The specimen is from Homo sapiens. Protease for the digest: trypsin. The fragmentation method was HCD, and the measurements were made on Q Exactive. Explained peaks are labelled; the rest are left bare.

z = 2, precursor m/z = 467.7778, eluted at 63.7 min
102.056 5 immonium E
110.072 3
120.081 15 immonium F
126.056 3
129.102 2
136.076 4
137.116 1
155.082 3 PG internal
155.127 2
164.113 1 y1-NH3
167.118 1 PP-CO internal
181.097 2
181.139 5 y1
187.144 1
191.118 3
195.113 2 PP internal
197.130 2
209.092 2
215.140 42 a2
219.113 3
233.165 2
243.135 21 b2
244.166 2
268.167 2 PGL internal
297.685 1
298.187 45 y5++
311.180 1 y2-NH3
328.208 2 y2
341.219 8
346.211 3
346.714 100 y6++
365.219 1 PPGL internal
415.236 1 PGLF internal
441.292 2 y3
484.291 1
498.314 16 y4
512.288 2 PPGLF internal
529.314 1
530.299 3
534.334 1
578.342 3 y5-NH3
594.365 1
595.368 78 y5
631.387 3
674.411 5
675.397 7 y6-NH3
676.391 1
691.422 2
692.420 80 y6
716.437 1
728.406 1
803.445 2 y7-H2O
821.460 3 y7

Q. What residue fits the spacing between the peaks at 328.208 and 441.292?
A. Peak-to-peak difference 113.084; matches leucine or isoleucine (L/I), residue mass 113.084.

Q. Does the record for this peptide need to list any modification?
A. Yes. To report: a heavy SILAC label on R8.

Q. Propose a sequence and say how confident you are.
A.
1. IEPPGLFR(+6.02)	confident